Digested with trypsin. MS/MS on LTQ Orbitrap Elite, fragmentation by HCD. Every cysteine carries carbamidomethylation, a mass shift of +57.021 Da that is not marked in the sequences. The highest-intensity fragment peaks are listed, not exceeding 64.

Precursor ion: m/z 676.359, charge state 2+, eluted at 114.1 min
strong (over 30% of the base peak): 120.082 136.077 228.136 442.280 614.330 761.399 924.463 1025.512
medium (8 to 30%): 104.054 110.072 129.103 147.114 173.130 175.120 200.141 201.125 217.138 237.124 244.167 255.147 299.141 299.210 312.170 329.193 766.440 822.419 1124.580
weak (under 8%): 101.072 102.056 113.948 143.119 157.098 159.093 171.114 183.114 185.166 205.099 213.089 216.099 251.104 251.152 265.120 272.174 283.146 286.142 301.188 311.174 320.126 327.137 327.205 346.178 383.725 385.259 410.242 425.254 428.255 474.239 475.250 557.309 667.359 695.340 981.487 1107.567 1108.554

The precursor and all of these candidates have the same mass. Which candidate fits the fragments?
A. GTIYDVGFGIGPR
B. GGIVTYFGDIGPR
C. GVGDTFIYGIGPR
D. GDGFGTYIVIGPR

Answer: B

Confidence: 0.99
Peak identities: 120.082 imm F; 136.077 imm Y; 143.119 int. GI-28; 171.114 int. GI; 173.130 int. VT-28; 175.120 y1; 183.114 int. VT-18; 200.141 a3; 201.125 int. VT; 205.099 int. FG; 228.136 b3; 237.124 int. TY-28; 255.147 y2-17; 265.120 int. TY; 272.174 y2; 286.142 int. GDI; 299.210 a4; 312.170 y3-17; 320.126 int. FGD; 327.205 b4; 329.193 y3; 410.242 b5-18; 425.254 y4-17; 428.255 b5; 442.280 y4; 557.309 y5; 614.330 y6; 667.359 p-18^2; 761.399 y7; 924.463 y8; 1025.512 y9; 1124.580 y10